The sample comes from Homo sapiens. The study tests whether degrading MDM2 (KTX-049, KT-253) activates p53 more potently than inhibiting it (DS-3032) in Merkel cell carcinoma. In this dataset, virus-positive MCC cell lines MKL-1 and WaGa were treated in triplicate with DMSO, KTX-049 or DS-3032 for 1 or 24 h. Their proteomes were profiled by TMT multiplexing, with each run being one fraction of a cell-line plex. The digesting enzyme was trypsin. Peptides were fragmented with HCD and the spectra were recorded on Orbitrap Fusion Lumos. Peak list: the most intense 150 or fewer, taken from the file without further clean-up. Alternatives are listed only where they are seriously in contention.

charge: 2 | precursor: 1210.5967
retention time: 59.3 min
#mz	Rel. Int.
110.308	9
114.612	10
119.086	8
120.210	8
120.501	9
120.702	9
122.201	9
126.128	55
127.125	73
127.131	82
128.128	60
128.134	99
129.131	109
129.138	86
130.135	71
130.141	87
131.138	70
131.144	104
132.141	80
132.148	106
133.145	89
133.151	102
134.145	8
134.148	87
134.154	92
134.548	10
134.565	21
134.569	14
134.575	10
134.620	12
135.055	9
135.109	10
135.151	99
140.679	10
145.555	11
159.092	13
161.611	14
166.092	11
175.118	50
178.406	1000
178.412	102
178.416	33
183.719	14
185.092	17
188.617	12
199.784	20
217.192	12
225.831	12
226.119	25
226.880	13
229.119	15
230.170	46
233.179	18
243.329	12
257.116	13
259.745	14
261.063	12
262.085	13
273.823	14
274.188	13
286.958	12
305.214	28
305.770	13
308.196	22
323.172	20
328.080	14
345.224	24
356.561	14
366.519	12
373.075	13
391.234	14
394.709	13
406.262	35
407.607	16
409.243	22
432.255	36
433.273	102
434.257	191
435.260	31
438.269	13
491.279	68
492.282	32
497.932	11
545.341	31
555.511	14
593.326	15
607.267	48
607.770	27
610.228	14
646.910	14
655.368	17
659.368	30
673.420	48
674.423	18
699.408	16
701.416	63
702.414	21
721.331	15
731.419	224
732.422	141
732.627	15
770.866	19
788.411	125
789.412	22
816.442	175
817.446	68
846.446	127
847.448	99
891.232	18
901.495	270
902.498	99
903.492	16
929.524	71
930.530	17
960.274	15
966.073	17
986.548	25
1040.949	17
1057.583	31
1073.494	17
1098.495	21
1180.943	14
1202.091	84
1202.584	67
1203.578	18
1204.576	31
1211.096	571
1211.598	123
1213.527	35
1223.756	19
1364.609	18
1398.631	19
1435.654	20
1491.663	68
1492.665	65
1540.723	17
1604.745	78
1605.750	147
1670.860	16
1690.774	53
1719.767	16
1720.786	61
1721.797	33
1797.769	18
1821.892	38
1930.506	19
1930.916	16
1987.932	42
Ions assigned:
* 175.118 = y1
* 274.188 = y2
* 345.224 = y3
* 432.255 = y4
* 545.341 = y5
* 731.419 = y6
* 846.446 = y7
* 1491.663 = y13
* 1604.745 = y14
* 1719.767 = y15
* 434.257 = b1
* 491.279 = b2
* 701.416 = b4
* 816.442 = b5
* 929.524 = b6
* 986.548 = b7
* 1057.583 = b8
* 406.262 = a1
* 673.420 = a4
* 1202.091 = prec-NH3++
* 159.092 = imm(W)
* 305.214 = tag ion
* 126.128 = reporter ion
* 127.125 = reporter ion
* 127.131 = reporter ion
* 128.128 = reporter ion
* 128.134 = reporter ion
* 129.131 = reporter ion
* 129.138 = reporter ion
* 130.135 = reporter ion
* 130.141 = reporter ion
* 131.138 = reporter ion
* 131.144 = reporter ion
* 132.141 = reporter ion
* 132.148 = reporter ion
* 133.145 = reporter ion
* 133.151 = reporter ion
* 134.145 = reporter ion
* 134.148 = reporter ion
* 134.154 = reporter ion
* 135.151 = reporter ion
* 435.260 = b1 13C
* 492.282 = b2 13C
* 674.423 = a4 13C
* 702.414 = b4 13C
* 732.422 = y6 13C
* 817.446 = b5 13C
* 847.448 = y7 13C
* 930.530 = b6 13C
* 1202.584 = prec-NH3++ 13C
* 1492.665 = y13 13C
* 1605.750 = y14 13C
Call: (tmtpro)-EGPIDLGAC(cam)NQDDWISAVR [high]
Modifications: a TMTpro tag on the N-terminus and carbamidomethylation on C9
Monoisotopic mass: 2419.1763 Da
Mass error: +1.1 ppm
Matched intensity: 49%
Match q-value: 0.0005
Neutral mass: 2419.179 Da
Order taken from the database: P3-I4, C9-D12